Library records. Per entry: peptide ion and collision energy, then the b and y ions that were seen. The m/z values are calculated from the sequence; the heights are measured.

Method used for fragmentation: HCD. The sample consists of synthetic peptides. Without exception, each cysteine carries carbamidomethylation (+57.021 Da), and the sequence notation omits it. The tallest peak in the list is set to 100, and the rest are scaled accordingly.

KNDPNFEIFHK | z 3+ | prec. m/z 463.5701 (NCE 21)
147.113 : 15.8 (y1)
272.666 : 10.5 (y4^2)
284.172 : 15.8 (y2)
285.138 : 15.8 (b5^2)
337.187 : 5.3 (y5^2)
358.172 : 49.1 (b3)
358.672 : 10.5 (b6^2)
410.721 : 26.3 (y6^2)
423.193 : 15.8 (b7^2)
431.240 : 45.6 (y3)
455.225 : 15.8 (b4)
516.269 : 70.2 (y8^2)
544.324 : 94.7 (y4)
569.268 : 100.0 (b5)
573.783 : 8.8 (y9^2)
621.799 : 21.1 (b10^2)
630.804 : 40.4 (y10^2)
673.367 : 63.1 (y5)
716.336 : 35.1 (b6)
820.435 : 24.6 (y6)
845.379 : 28.1 (b7)
1031.531 : 5.3 (y8)

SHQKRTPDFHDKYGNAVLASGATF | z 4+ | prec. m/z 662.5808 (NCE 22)
166.086 : 53.2 (y1)
225.098 : 1.3 (b2)
267.134 : 45.6 (y2)
617.807 : 1.3 (b10^2)
628.303 : 1.3 (b16^3)
661.326 : 5.1 (b17^3)
675.321 : 2.5 (b11^2)
699.020 : 8.9 (b18^3)
722.699 : 16.5 (b19^3)
723.024 : 15.2 (y20^3)
751.710 : 11.4 (b20^3)
765.722 : 3.8 (y21^3)
770.717 : 40.5 (b21^3)
794.396 : 100.0 (b22^3)
828.079 : 57.0 (b23^3)
991.485 : 1.3 (b17^2)
1083.546 : 1.3 (b19^2)

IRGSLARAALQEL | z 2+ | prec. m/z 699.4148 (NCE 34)
270.192 : 5.0 (b2)
569.346 : 5.0 (b11^2)
633.867 : 15.0 (b12^2)
642.873 : 100.0 (y12^2)
1128.637 : 20.0 (y11)

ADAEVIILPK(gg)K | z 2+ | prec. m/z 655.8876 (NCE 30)
147.113 : 3.0 (y1)
187.071 : 8.0 (b2)
258.108 : 15.0 (b3)
387.151 : 30.0 (b4)
389.251 : 4.0 (y2)
486.219 : 30.0 (b5)
486.303 : 100.0 (y3)
527.337 : 2.0 (y8^2)
599.304 : 12.0 (b6)
599.388 : 33.0 (y4)
712.472 : 38.0 (y5)
825.556 : 49.0 (y6)
924.624 : 19.0 (y7)
1053.667 : 5.0 (y8)
1124.704 : 1.0 (y9)

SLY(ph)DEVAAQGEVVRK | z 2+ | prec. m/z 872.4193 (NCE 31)
147.113 : 2.0 (y1)
201.123 : 12.0 (b2)
303.214 : 8.0 (y2)
402.282 : 7.0 (y3)
444.153 : 19.0 (b3)
501.351 : 11.0 (y4)
559.180 : 21.0 (b4)
630.393 : 3.0 (y5)
650.846 : 3.0 (y12^2)
687.415 : 33.0 (y6)
688.223 : 24.0 (b5)
772.361 : 17.0 (y13^2)
787.291 : 9.0 (b6)
815.473 : 30.0 (y7)
828.903 : 4.0 (y14^2)
858.328 : 10.0 (b7)
886.510 : 52.0 (y8)
929.365 : 3.0 (b8)
957.548 : 100.0 (y9)
1056.616 : 35.0 (y10)
1185.659 : 14.0 (y11)
1300.686 : 18.0 (y12)
1543.715 : 7.0 (y13)

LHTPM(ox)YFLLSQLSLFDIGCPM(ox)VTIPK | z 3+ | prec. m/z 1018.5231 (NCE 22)
147.113 : 1.0 (y1)
244.166 : 41.0 (y2)
251.150 : 1.0 (b2)
357.250 : 5.0 (y3)
458.297 : 6.0 (y4)
674.342 : 3.0 (b11^2)
730.884 : 5.0 (b12^2)
774.400 : 3.0 (b13^2)
801.454 : 13.0 (y7)
830.942 : 3.0 (b14^2)
904.476 : 6.0 (b15^2)
961.485 : 11.0 (y8)
961.990 : 13.0 (b16^2)
1018.532 : 100.0 (b17^2)
1047.042 : 3.0 (b18^2)
1127.058 : 3.0 (b19^2)
1131.590 : 4.0 (y10)
1132.586 : 8.0 (b9)
1246.617 : 8.0 (y11)
1349.160 : 1.0 (b23^2)
1393.685 : 12.0 (y12)
1405.702 : 5.0 (b24^2)
1460.761 : 2.0 (b12)
1506.770 : 1.0 (y13)
1593.802 : 2.0 (y14)

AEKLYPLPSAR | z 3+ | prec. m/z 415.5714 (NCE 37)
175.119 : 19.0 (y1)
201.087 : 3.0 (b2)
215.624 : 8.0 (y4^2)
246.156 : 4.0 (y2)
329.182 : 6.0 (b3)
333.188 : 17.0 (y3)
351.695 : 1.0 (b6^2)
430.241 : 100.0 (y4)
442.266 : 8.0 (b4)
543.325 : 3.0 (y5)
605.329 : 18.0 (b5)
640.378 : 2.0 (y6)
702.382 : 2.0 (b6)

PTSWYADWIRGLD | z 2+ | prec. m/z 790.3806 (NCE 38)
134.045 : 3.0 (y1)
199.108 : 41.0 (b2)
286.140 : 30.0 (b3)
460.251 : 17.0 (y4)
472.219 : 10.0 (b4)
573.336 : 15.0 (y5)
759.415 : 100.0 (y6)
874.442 : 35.0 (y7)
945.479 : 77.0 (y8)
1108.542 : 83.0 (y9)
1294.621 : 24.0 (y10)
1381.654 : 47.0 (y11)
1482.701 : 23.0 (y12)

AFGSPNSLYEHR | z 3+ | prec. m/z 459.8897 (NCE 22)
175.119 : 1.0 (y1)
219.113 : 15.0 (b2)
276.134 : 2.0 (b3)
312.178 : 3.0 (y2)
441.220 : 3.0 (y3)
508.251 : 50.0 (y8^2)
551.767 : 8.0 (y9^2)
580.278 : 100.0 (y10^2)
604.284 : 10.0 (y4)
653.812 : 13.0 (y11^2)
717.368 : 2.0 (y5)
804.400 : 3.0 (y6)
918.443 : 2.0 (y7)
1015.496 : 1.0 (y8)

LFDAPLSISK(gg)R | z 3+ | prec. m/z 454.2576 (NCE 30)
175.119 : 8.0 (y1)
252.648 : 2.0 (y3^2)
261.160 : 11.0 (b2)
309.190 : 4.0 (y4^2)
352.706 : 1.0 (y5^2)
376.187 : 17.0 (b3)
409.248 : 2.0 (y6^2)
417.257 : 9.0 (y2)
447.224 : 20.0 (b4)
457.775 : 65.0 (y7^2)
493.293 : 8.0 (y8^2)
504.289 : 91.0 (y3)
544.277 : 16.0 (b5)
617.373 : 36.0 (y4)
657.361 : 4.0 (b6)
704.405 : 100.0 (y5)
744.393 : 2.0 (b7)
817.489 : 22.0 (y6)
914.542 : 19.0 (y7)
985.579 : 2.0 (y8)

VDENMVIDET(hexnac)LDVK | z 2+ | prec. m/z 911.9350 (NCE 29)
215.103 : 46.0 (b2)
246.181 : 21.0 (y2)
344.145 : 15.0 (b3)
361.208 : 15.0 (y3)
458.188 : 28.0 (b4)
589.229 : 100.0 (b5)
688.297 : 46.0 (b6)
801.381 : 22.0 (b7)
1022.489 : 23.0 (y7)
1135.573 : 64.0 (y8)
1234.641 : 23.0 (y9)

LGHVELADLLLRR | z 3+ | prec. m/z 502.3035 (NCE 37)
171.113 : 2.0 (b2)
175.119 : 32.0 (y1)
222.656 : 1.0 (y3^2)
279.198 : 3.0 (y4^2)
308.172 : 35.0 (b3)
331.220 : 2.0 (y2)
335.740 : 87.0 (y5^2)
393.253 : 5.0 (y6^2)
407.240 : 4.0 (b4)
428.772 : 7.0 (y7^2)
444.304 : 6.0 (y3)
485.314 : 26.0 (y8^2)
536.283 : 6.0 (b5)
549.835 : 71.0 (y9^2)
557.388 : 4.0 (y4)
599.369 : 100.0 (y10^2)
649.367 : 2.0 (b6)
667.899 : 5.0 (y11^2)
670.472 : 7.0 (y5)
696.410 : 12.0 (y12^2)
785.499 : 2.0 (y6)
835.431 : 3.0 (b8)
856.536 : 3.0 (y7)
969.620 : 2.0 (y8)

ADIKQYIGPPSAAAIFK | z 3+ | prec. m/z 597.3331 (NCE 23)
187.071 : 3.0 (b2)
294.181 : 3.0 (y2)
360.190 : 2.0 (b6^2)
402.734 : 21.0 (y8^2)
416.732 : 3.0 (b7^2)
445.243 : 9.0 (b8^2)
451.261 : 100.0 (y9^2)
478.302 : 2.0 (y4)
479.771 : 29.0 (y10^2)
493.769 : 8.0 (b9^2)
536.313 : 3.0 (y11^2)
549.340 : 4.0 (y5)
556.309 : 3.0 (b5)
620.377 : 4.0 (y6)
707.409 : 8.0 (y7)
719.372 : 33.0 (b6)
745.922 : 7.0 (y14^2)
802.464 : 6.0 (y15^2)
804.461 : 93.0 (y8)
832.456 : 29.0 (b7)
889.478 : 63.0 (b8)
901.514 : 16.0 (y9)
958.536 : 34.0 (y10)

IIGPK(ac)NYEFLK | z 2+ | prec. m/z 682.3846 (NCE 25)
147.113 : 2.0 (y1)
227.175 : 11.0 (b2)
260.197 : 1.0 (y2)
284.197 : 3.0 (b3)
407.265 : 2.0 (y3)
540.790 : 16.0 (y8^2)
569.301 : 100.0 (y9^2)
625.843 : 15.0 (y10^2)
699.371 : 2.0 (y5)
813.414 : 5.0 (y6)
983.520 : 1.0 (y7)
1080.572 : 5.0 (y8)
1137.594 : 41.0 (y9)